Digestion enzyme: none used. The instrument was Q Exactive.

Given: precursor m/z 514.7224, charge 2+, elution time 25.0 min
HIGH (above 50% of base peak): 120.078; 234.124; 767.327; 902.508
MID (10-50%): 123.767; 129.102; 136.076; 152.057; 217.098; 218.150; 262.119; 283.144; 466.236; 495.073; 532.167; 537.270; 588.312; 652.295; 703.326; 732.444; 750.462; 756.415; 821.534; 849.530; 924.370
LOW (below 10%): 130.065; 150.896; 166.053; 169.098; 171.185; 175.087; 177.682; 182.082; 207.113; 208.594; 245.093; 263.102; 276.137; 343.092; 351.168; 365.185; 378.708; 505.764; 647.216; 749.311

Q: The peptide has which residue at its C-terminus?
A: Alanine, written A.

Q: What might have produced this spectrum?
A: NFDDATM[Oxidation]KA
Chance of being right: 0.99

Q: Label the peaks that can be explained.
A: y2 218.150, a2 234.124, b2-NH3 245.093, b2 262.119, y3 365.185, y4 466.236, y5 537.270, y6 652.295, y7-CH4SO 703.326, y7-H2O 749.311, y7 767.327

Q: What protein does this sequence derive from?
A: Calponin-2 (CNN2, Q99439), residues 153 to 161.

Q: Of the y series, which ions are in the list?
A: y2, y3, y4, y5, y6 and y7.